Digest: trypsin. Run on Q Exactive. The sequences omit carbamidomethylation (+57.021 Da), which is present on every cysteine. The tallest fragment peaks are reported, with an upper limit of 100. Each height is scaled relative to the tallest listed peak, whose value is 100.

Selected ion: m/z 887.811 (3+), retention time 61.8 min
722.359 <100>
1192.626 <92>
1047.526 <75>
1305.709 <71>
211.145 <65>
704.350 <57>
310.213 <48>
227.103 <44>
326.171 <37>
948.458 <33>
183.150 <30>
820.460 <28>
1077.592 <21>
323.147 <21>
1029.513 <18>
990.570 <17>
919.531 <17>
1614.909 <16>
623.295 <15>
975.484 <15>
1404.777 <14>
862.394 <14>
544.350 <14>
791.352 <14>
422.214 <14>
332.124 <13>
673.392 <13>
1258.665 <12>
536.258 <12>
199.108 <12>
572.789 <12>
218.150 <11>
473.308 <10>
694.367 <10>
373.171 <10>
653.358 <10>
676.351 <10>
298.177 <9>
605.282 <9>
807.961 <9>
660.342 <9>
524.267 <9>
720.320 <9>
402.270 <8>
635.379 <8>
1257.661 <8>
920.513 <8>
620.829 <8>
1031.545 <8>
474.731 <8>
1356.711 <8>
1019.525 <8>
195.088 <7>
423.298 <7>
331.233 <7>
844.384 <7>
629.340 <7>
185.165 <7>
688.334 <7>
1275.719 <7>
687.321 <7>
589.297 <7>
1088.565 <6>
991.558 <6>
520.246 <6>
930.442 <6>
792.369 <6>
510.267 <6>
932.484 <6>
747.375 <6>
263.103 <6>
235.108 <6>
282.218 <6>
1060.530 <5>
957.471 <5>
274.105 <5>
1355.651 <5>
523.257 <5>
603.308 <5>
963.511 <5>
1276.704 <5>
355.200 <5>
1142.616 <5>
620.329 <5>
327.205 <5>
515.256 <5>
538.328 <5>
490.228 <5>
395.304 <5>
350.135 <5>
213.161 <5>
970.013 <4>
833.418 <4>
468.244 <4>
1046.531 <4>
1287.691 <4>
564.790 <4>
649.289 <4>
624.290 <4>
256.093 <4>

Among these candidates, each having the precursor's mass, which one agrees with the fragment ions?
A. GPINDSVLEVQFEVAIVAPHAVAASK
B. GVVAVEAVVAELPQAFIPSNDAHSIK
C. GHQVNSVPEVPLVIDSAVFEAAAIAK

C
How many b and y ions match? 0 for A, 1 for B and 30 for C.

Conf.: firm, 99%
Peaks accounted for: 218.150 y(2), 331.233 y(3), 402.270 y(4), 473.308 y(5), 544.350 y(6), 673.392 y(7), 820.460 y(8), 919.531 y(9), 990.570 y(10), 1077.592 y(11), 1192.626 y(12), 1305.709 y(13), 653.358 y(13)^2+, 1404.777 y(14), 1614.909 y(16), 807.961 y(16)^2+, 195.088 b(2), 323.147 b(3), 422.214 b(4), 536.258 b(5), 623.295 b(6), 722.359 b(7), 948.458 b(9), 474.731 b(9)^2+, 1047.526 b(10), 524.267 b(10)^2+, 572.789 b(11)^2+, 1257.661 b(12), 629.340 b(12)^2+, 1356.711 b(13), 1287.691 y(13)-18, 694.367 y(14)-17^2+, 605.282 b(6)-18, 704.350 b(7)-18, 930.442 b(9)-18, 1029.513 b(10)-18, 515.256 b(10)-18^2+, 620.329 b(12)-18^2+, 620.829 b(12)-17^2+, 1019.525 a(10), 183.150 int(PL-28), 185.165 int(LV-28), 199.108 int(PE-28), 211.145 int(PL), 213.161 int(LV), 227.103 int(PE), 256.093 int(DSA-18), 274.105 int(DSA), 310.213 int(VPL), 326.171 int(VPE), 327.205 int(AAAI), 373.171 int(DSAV), 423.298 int(PLVI), 538.328 int(PLVID), 635.379 int(PEVPLV), 1258.665 b(12) isotope